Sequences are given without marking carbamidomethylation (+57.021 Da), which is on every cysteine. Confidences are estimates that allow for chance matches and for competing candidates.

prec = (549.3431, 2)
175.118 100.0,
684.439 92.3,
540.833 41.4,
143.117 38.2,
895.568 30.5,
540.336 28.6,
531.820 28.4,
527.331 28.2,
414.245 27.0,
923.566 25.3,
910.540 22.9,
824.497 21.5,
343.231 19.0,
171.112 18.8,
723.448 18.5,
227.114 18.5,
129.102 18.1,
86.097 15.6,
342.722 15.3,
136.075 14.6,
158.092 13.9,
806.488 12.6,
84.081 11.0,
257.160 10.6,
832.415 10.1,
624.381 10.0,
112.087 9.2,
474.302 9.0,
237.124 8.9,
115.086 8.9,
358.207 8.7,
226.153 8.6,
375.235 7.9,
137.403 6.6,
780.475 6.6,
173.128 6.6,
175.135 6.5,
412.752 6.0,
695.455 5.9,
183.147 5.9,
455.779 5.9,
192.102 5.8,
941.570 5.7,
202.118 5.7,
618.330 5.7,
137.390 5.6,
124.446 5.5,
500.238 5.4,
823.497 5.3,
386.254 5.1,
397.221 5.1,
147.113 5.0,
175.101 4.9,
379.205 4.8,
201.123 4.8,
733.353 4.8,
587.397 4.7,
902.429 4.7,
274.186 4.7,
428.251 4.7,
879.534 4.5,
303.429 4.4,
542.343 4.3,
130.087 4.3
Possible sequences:
1. GLSRPIVTVR [very high, 99%]
Formula: C48H88N16O13 | Error: -0.0 ppm | Share of listed intensity explained: 67% | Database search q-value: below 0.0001 | Species: Bacillus atrophaeus | Observed mass: 1096.672 Da
Assignments: 175.118 = y1 | 274.186 = y2 | 375.235 = y3 | 474.302 = y4 | 684.439 = y6 | 342.722 = y6^2 | 171.112 = b2 | 414.245 = b4 | 624.381 = b6 | 723.448 = b7 | 824.497 = b8 | 412.752 = b8^2 | 923.566 = b9 | 158.092 = y1-NH3 | 257.160 = y2-NH3 | 358.207 = y3-NH3 | 910.540 = y8-NH3 | 455.779 = y8-NH3^2 | 397.221 = b4-NH3 | 806.488 = b8-H2O | 143.117 = a2 | 695.455 = a7 | 895.568 = a9 | 540.336 = p-H2O^2 | 540.833 = p-NH3^2 | 173.128 = int LS-CO | 201.123 = int LS | 86.097 = imm. L/I | 112.087 = imm. R-NH3

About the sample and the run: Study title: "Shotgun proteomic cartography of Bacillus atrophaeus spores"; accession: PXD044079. Origin (species): Bacillus atrophaeus ATCC 9372. Sample details: strain: ATCC 9372; material: spores; extract: SDS-PAGE single band, trypsin digest. Digestion: trypsin. Source instrument: Q Exactive HF.